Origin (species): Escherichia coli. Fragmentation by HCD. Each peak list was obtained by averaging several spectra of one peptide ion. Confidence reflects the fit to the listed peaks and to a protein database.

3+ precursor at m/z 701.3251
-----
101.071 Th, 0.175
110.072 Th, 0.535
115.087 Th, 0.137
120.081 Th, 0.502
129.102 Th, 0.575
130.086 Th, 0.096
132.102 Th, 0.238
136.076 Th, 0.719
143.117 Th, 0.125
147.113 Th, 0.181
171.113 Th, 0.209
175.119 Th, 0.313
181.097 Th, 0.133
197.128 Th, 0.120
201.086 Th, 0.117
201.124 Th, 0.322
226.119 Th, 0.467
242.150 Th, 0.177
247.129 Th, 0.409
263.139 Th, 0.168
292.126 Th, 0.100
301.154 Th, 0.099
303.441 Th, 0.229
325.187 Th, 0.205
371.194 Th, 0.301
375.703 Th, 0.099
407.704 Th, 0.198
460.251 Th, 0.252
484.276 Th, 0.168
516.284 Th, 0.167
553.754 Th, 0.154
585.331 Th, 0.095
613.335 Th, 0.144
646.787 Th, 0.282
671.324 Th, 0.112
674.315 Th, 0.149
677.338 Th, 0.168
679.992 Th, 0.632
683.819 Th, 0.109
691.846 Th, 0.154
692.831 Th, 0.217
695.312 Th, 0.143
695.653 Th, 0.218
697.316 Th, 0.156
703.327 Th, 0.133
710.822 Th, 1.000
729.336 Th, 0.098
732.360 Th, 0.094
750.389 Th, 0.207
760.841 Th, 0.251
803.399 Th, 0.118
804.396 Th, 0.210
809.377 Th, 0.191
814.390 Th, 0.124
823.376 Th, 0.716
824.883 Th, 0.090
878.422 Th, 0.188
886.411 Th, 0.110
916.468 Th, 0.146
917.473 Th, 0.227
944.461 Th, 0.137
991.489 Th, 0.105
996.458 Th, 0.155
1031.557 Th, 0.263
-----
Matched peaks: y(1) 175.119, y(5) 677.338, y(6) 814.390, y(6)++ 407.704, y(8)++ 553.754, y(10)++ 646.787, y(11)++ 703.327, y(12)++ 760.841, y(13)++ 824.883, b(6) 697.316, b(9) 996.458, y(5)-CH4SO 613.335, y(6)-CH4SO 750.389, y(6)-CH4SO++ 375.703, y(11)-CH4SO++ 671.324, a(2) 197.128, parent-CH4SO+++ 679.992, parent-H2O+++ 695.312, parent-NH3+++ 695.653, imm. Q 101.071, imm. H 110.072, imm. Y 136.076
Sequences that fit:
1) Q(-17.03)LDNKDIADYEHNQLM(+15.99)R | 0.99
Modified residues: cyclisation to pyroglutamate on Q1 and oxidation on M16
Theoretical neutral mass: 2100.9535 Da
Protein match: Phosphoenolpyruvate carboxylase (ppc, P00864)
Protein's organism: Escherichia coli
Order taken from the database: Q1-N4, A8-D9, Y10-E11, N13-M16